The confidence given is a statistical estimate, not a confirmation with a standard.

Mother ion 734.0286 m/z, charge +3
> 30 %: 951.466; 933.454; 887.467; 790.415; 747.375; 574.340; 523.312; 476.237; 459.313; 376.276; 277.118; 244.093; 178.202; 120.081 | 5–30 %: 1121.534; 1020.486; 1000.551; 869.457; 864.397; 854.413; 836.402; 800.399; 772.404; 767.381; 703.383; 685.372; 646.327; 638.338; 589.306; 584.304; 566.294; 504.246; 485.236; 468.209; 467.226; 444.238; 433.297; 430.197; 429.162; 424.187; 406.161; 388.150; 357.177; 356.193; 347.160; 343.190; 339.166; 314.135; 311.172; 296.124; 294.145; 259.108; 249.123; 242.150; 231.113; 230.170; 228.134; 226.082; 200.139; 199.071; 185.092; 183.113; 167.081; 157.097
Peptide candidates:
1) ENIQVFEFELPSEDM(+15.99)K(+229.16) | 99%
Modifications: oxidation on M15 and a TMT 6/10/11-plex tag on K16
Elemental formula: C95[13C]4H151N20[15N]O33S
Share of listed intensity explained: 68%
Organism: Mus musculus
Observed mass: 2199.064 Da
Order not shown by the fragments: E1-N2, F6-L10
Ion assignments: 887.467 y6-64; 120.081 immonium F; 459.313 y2-64; 376.276 y1; 951.466 y6; 790.415 y5-64; 476.237 y6^2; 574.340 y3-64; 244.093 b2; 523.312 y2; 933.454 y6-18; 854.413 y5; 230.170 intact tag; 703.383 y4-64; 339.166 b3-18; 638.338 y3; 467.226 b4-18; 226.082 b2-18; 357.177 b3; 767.381 y4; 566.294 b5-18; 444.238 y6-64^2; 429.162 internal PSED; 485.236 b4; 584.304 b5; 356.193 internal NIQ; 406.161 internal EFE; 836.402 y5-18; 296.124 internal PSE-18; 1000.551 y7-64; 504.246 internal QVFE; 424.187 internal FEF; 388.150 internal EFE-18; 314.135 internal PSE; 468.209 b4-17

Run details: The sample was taken from Mus musculus. Experimental condition: run type: fraction series; material: liver; genotype: Hlcs floxed; time: 24 h fasted; tmt mix: eGFP-injected control and iCre-injected Hlcs liver knockout; fraction: 19. Enzymatic digestion was performed using trypsin. Instrument and fragmentation method: Orbitrap Fusion Lumos, HCD.